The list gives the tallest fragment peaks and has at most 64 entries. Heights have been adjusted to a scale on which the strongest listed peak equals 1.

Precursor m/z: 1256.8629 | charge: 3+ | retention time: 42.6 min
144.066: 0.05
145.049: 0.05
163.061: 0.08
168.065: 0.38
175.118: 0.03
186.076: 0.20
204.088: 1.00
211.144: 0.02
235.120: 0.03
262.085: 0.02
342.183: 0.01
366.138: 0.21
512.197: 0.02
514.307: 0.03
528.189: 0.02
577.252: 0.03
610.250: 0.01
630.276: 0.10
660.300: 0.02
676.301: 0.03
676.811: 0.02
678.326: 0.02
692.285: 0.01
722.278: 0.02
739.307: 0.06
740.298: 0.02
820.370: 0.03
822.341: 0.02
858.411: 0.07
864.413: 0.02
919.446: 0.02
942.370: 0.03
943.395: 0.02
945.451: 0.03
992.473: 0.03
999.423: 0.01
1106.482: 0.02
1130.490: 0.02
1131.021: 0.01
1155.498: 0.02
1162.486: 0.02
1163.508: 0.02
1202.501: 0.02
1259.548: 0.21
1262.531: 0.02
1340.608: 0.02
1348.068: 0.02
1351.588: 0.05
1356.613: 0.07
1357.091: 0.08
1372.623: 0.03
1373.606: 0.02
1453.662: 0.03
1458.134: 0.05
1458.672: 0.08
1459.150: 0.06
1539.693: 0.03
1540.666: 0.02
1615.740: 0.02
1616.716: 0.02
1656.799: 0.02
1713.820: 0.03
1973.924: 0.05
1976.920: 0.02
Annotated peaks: 175.12: y1 +R | 514.31: y4 +PLE | 858.41: y7 +PSC[+57.0215] | 945.45: y8 +S | 1162.49: y10 +GC[+57.0215] | 1259.55: y11 +P | 630.28: y11++ | 1372.62: y12 +L | 1713.82: y15 +PLM | 1973.92: y17 +PY | 610.25: b5 | 739.31: b6 +E | 999.42: b8 +PY | 1340.61: b11 +PLM | 1453.66: b12 +L | 722.28: b6-NH3 | 144.07: HexNAc fragment oxonium | 168.07: HexNAc-2H2O oxonium | 186.08: HexNAc-H2O oxonium | 204.09: HexNAc oxonium | 366.14: HexHexNAc oxonium | 528.19: Hex2HexNAc oxonium | 1356.61: Y0++ | 1458.13: Y1++ | 211.14: internal-PL | 342.18: internal-PLM
Possible sequences:
1. NETQHEPYPLMLPGC[+57.0215]SPSC[+57.0215]PLER carrying about 1054 Da of N-glycan of unsettled composition, taking the precursor as the M+2 isotope peak (very likely)
Neutral mass: 3767.567 Da

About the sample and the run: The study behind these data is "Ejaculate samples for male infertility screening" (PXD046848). The sample originates from Homo sapiens. The sample: material: seminal plasma; clinical group: healthy normozoospermic fertile. Enzyme: trypsin. Recorded on Q Exactive HF.